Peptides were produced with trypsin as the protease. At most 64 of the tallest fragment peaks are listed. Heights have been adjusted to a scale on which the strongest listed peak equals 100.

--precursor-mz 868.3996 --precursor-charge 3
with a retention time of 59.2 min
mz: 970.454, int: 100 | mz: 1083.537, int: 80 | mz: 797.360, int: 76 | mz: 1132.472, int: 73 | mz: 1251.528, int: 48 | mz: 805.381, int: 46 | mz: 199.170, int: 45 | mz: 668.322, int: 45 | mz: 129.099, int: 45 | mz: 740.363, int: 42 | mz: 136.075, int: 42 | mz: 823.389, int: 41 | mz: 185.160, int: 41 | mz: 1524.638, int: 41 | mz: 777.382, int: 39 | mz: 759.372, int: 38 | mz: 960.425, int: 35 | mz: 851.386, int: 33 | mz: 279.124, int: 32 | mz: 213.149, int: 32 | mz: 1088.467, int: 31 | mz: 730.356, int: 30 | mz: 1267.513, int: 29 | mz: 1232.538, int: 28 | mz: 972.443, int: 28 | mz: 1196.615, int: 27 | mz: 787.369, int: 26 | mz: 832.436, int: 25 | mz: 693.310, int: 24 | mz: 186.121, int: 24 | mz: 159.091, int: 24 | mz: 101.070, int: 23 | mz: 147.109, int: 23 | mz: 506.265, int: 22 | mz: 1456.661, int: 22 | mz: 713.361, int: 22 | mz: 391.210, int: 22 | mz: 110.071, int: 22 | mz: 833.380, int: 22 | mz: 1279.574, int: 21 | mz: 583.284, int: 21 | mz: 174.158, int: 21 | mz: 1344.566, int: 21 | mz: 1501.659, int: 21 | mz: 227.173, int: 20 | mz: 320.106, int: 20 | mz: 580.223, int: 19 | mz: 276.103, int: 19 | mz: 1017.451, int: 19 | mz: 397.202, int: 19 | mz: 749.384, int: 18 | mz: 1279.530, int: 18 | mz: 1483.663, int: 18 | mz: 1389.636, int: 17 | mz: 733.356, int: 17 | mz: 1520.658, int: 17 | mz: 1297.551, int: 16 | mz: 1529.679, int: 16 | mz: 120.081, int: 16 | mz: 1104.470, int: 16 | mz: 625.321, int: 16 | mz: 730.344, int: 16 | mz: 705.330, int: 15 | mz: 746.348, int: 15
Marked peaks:
y4	506.265
y6 +AY	740.363
y8 +TE	970.454
y9 +I	1083.537
y10 +L	1196.615
b6	668.322
b7 +E	797.360
b8 +Y	960.425
b9 +G	1017.451
b10 +D	1132.472
b13 +M(ox)QL	1520.658
y7-H2O	851.386
b13-CH4SO	1456.661
a10	1104.470
immonium Q	101.070
immonium H	110.071
immonium Y	136.075
Candidate peptides: {"M(ox)VHNGIEYGDM(ox)QLITEAYDIMK": "98%"}
PTMs: oxidation on M1 and oxidation on M11; Molecular formula: C112H175N27O38S3; Calculated mass: 2602.1753 Da; Precursor error: +0.6 ppm; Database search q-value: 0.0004; Precursor neutral mass: 2602.177 Da; Order taken from the database: M1-I6, M11-Q12, T15-E16, A17-Y18, D19-K22